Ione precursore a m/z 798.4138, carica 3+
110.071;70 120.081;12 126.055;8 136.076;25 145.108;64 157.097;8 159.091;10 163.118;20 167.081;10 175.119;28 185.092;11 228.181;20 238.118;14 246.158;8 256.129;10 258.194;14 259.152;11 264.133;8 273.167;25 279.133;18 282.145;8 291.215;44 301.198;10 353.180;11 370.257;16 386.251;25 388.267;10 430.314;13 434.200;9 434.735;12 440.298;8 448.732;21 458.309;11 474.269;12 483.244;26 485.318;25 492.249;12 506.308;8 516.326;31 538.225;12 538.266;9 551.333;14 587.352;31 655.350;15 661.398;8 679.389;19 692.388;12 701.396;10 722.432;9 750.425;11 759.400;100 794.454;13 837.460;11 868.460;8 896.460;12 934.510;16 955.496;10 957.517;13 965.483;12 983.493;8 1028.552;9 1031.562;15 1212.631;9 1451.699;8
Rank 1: (itraq4)-LSLEGDHSTPPSAYGSVK(itraq4)PY, 0.99
Mods: an iTRAQ 4-plex tag on the N-terminus and an iTRAQ 4-plex tag on K18 | Matched intensity: 60% | Bond coverage: 13 of 19 | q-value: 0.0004 | Source protein: Annexin A2 (Anxa2, P07356) | Neutral mass: 2392.220 Da | Residues the ladder does not order: S2-L3, G5-D6, P11-S12, G15-V17, P19-Y20
Assignments: imm H (110.071) | imm Y (136.076) | cleaved tag (145.108) | int(PS-28) (157.097) | int(PS-18) (167.081) | int(PS) (185.092) | int(PSA-18) (238.118) | int(PSA) (256.129) | b1 (258.194) | int(PPS-18) (264.133) | y2 (279.133) | int(PPS) (282.145) | int(PPSA) (353.180) | int(K(itraq4)P) (370.257) | a3 (430.314) | b3-18 (440.298) | b7^2 (448.732) | b3 (458.309) | b8-18^2 (483.244) | b8^2 (492.249) | int(GSVK(itraq4)) (516.326) | y3 (551.333) | b4 (587.352) | y11^2 (655.350) | b6 (759.400) | y6 (794.454) | a7 (868.460) | b7 (896.460) | a8 (955.496) | y7 (957.517) | b8-18 (965.483) | b8 (983.493) | y8 (1028.552) | y10 (1212.631)

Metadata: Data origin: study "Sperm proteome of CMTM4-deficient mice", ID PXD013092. The origin of the sample is Mus musculus. The digesting enzyme was trypsin. What were the spectra measured on? Q Exactive.